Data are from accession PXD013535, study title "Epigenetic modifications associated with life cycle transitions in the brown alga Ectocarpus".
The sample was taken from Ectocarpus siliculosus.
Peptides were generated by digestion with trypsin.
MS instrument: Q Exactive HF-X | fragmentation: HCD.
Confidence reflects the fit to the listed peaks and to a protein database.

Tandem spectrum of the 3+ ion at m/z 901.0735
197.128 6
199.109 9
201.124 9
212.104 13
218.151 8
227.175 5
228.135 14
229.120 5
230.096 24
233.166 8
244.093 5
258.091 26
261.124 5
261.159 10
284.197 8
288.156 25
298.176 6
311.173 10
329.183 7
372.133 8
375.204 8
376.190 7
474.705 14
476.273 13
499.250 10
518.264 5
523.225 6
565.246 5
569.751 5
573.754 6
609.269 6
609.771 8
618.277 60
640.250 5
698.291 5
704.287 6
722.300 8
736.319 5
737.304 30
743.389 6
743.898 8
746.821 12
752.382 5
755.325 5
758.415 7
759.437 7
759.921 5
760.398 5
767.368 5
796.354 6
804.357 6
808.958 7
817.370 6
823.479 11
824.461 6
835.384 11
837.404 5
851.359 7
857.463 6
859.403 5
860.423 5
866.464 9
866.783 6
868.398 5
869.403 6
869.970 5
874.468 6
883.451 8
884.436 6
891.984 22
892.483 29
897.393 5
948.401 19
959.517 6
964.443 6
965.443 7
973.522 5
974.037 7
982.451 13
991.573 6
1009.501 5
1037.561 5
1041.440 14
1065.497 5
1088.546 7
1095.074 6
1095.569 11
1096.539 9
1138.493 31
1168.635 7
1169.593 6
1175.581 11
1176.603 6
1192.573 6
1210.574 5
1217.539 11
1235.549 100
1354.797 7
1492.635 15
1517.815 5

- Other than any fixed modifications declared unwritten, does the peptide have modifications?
  Yes. Mods: carbamidomethylation on C13 and carbamidomethylation on C19.

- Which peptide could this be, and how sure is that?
  GAVTDDYLFLNPC[+57.0215]PPGSTC[+57.0215]HPNPTA
Chance of being right: 0.99

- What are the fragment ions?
  228.14 b3, 288.16 y3, 311.17 b4-H2O, 329.18 b4, 372.13 internal NPC[+57.0215], 375.20 internal FLN, 499.25 y5, 569.75 y11^2, 609.27 y12-H2O^2, 609.77 y12-NH3^2, 618.28 y12^2, 640.25 internal PGSTC[+57.0215]H, 698.29 y13^2, 704.29 b7-H2O, 722.30 b7, 746.82 y14^2, 817.37 b8-H2O, 835.38 b8, 897.39 y8, 964.44 b9-H2O, 965.44 b9-H2O 13C, 982.45 b9, 1041.44 y10, 1138.49 y11, 1217.54 y12-H2O, 1235.55 y12, 1492.64 y14

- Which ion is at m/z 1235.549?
  Identity of m/z 1235.549: y12 - the last 12 residues (PPGSTCHPNPTA), charge 1+.

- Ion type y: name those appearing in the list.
  y3, y5, y8, y10, y11, y12, y13 and y14.

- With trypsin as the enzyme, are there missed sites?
  None present.

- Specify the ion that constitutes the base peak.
  The peak at m/z 1235.549 is assigned to y12, which represents the last 12 residues (PPGSTCHPNPTA), charge 1+.